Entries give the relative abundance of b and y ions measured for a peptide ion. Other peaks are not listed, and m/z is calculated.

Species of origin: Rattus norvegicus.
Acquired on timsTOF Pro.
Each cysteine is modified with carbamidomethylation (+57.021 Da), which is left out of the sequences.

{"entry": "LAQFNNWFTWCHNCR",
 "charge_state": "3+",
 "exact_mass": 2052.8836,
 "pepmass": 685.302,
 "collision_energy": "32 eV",
 "mz": [313.1870,449.1925,683.7820,797.8250,871.3592,932.3614,935.3885,970.9070,1033.4091,1180.4775],
 "intensity": [62,82,57,70,99,60,100,84,52,39],
 "ann": ["b3","y3","y9^2","y11^2","y12^2","y6","y13^2","y14^2","y7","y8"]}

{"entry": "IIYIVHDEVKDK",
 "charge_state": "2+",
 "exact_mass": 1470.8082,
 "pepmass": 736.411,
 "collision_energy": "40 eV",
 "mz": [390.2347,390.2387,489.3031,503.3228,602.3912,618.3457,733.3727,739.4501,854.4771,870.4316,969.5000,983.5197,1082.5841,1082.5880,1210.6830,1245.6473],
 "intensity": [7,42,39,100,47,41,47,14,31,12,42,54,28,27,13,24],
 "ann": ["y3","b3","y4","b4","b5","y5","y6","b6","b7","y7","y8","b8","y9","b9","b10","y10"]}

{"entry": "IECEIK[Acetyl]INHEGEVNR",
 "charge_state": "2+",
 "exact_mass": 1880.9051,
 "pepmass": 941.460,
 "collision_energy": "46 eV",
 "mz": [388.2303,403.1646,517.2729,532.2072,574.2944,645.2913,703.3369,815.3968,840.3959,954.4388,1042.5238,1067.5228,1179.5826,1237.6284,1308.6252,1350.7124,1494.6893],
 "intensity": [50,100,50,90,67,14,24,74,64,88,100,91,24,40,37,31,13],
 "ann": ["y3","b3","y4","b4","y5","b5","y6","b6","y7","y8","b8","y9","b9","y10","b10","y11","b12"]}

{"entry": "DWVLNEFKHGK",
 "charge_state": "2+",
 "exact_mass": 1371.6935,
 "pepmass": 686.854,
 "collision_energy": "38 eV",
 "mz": [302.1135,341.1932,401.1819,469.2881,514.2660,616.3566,745.3992,757.3515,859.4421,972.5261,1032.5149,1071.5946],
 "intensity": [47,62,34,35,38,49,29,51,80,100,15,47],
 "ann": ["b2","y3","b3","y4","b4","y5","y6","b6","y7","y8","b8","y9"]}